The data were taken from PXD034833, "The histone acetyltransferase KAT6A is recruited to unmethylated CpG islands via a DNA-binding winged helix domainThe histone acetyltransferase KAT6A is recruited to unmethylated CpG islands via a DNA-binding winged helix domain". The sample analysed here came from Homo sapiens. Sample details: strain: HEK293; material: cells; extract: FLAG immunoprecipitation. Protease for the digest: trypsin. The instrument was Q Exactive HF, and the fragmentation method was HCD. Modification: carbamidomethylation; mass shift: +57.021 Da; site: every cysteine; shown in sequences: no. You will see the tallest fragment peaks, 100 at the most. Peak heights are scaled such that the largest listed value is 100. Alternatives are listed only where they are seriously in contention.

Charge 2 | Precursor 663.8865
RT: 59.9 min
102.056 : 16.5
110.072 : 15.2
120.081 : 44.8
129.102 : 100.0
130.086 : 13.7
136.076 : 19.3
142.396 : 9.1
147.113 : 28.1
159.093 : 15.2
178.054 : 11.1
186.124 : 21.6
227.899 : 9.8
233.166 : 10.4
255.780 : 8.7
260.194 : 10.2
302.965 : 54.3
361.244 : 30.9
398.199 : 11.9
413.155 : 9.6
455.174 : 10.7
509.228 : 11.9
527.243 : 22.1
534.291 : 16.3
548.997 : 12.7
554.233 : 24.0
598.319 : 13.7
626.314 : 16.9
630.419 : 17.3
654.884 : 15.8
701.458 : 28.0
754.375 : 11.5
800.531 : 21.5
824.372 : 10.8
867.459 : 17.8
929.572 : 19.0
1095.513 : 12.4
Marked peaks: 147.113 is y_1 +K | 260.194 is y_2 +L | 361.244 is y_3 +T | 630.419 is y_6 +GLV | 701.458 is y_7 +A | 800.531 is y_8 +V | 929.572 is y_9 +E | 398.199 is b_4 | 527.243 is b_5 +E | 626.314 is b_6 +V | 754.375 is b_8 +AG | 867.459 is b_9 +L | 534.291 is b_11^2+ +VT | 129.102 is y_1-H2O | 130.086 is y_1-NH3 | 509.228 is b_5-H2O | 598.319 is a_6 | 654.884 is precursor-H2O^2+ | 186.124 is GK internal | 102.056 is Imm-E
Sequence: (-17.03)-QTGKEVAGLVTLK
P(correct): 99%
Alternative assignments: nothing close
Explained intensity: 62%
From protein: Large ribosomal subunit protein uL11m (MRPL11, Q9Y3B7)
Protein positions: 103-115